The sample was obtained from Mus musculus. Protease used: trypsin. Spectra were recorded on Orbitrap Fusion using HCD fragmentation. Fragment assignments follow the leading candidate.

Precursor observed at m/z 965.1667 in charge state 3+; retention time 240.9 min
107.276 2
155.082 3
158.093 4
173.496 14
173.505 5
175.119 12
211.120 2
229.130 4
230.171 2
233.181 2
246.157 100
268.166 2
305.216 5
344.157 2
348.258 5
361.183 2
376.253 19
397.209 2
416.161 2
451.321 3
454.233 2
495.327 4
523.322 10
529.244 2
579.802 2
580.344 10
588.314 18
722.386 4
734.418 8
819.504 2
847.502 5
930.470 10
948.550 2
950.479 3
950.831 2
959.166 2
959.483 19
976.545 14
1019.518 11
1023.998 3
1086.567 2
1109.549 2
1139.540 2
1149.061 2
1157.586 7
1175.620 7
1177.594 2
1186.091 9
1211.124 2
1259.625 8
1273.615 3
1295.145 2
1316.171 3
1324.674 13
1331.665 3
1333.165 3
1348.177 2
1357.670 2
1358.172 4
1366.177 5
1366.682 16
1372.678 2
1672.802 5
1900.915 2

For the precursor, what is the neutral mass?
Applying (m/z − 1.00728) × 3 yields 2892.478 Da.

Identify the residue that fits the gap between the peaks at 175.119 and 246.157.
Measured gap 71.038 versus residue mass 71.037: a match to alanine (A).

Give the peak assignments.
m/z 246.157: y2
m/z 376.253: b1
m/z 959.483: y17++
m/z 588.314: y10++
m/z 976.545: b7
m/z 1324.674: b22++
m/z 175.119: y1
m/z 1019.518: y9
m/z 523.322: b2
m/z 580.344: b3
m/z 1186.091: y22++
m/z 734.418: b5
m/z 1259.625: y23++
m/z 1175.620: y10
m/z 1157.586: y21++
m/z 305.216: whole tag
m/z 847.502: b6
m/z 348.258: a1
m/z 722.386: y6
m/z 158.093: y1-NH3
m/z 229.130: y2-NH3
m/z 495.327: a2
m/z 1316.171: b22-NH3++
m/z 1273.615: y11-NH3
m/z 950.479: y17-H2O++
m/z 1023.998: y18++
m/z 155.082: internal GP
m/z 416.161: internal PTGC[Carbamidomethyl]
m/z 959.166: parent-H2O+++
m/z 361.183: y3
m/z 819.504: a6
m/z 529.244: internal PTGC[Carbamidomethyl]I
m/z 1086.567: b18++
m/z 1372.678: y12-NH3
m/z 579.802: y10-NH3++
m/z 397.209: internal PGLE
m/z 1149.061: y21-NH3++
m/z 268.166: internal PGL
m/z 948.550: a7
m/z 344.157: y3-NH3
m/z 1900.915: y17-NH3

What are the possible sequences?
[TMTpro]-AFGPGLEPTGC[Carbamidomethyl]IVDRPAEFTIDAR [confident, 99%]